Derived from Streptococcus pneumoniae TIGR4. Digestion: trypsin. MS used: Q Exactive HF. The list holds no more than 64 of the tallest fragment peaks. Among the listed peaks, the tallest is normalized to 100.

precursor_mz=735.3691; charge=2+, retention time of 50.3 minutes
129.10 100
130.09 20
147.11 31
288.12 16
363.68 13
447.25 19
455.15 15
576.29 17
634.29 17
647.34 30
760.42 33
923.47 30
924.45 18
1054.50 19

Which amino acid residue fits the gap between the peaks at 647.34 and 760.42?
Gap: 113.08 | Match: leucine or isoleucine (L/I) | Residue mass: 113.08

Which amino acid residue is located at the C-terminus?
It is lysine (K).

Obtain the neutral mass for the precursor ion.
It is 1468.724 Da, since (m/z − 1.00728) × 2 gives that value.

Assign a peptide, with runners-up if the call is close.
1. KSEAMYLAENSVK [99%]

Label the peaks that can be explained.
  129.10 y1-H2O
  130.09 y1-NH3
  147.11 y1
  447.25 y4
  576.29 y5
  647.34 y6
  760.42 y7
  923.47 y8
  1054.50 y9

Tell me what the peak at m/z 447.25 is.
m/z 447.25 is identified as y4, representing the last 4 residues (NSVK), charge 1+.

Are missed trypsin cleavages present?
No cut occurred after K1, so the count is 1.

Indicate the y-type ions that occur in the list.
y1, y4, y5, y6, y7, y8 and y9.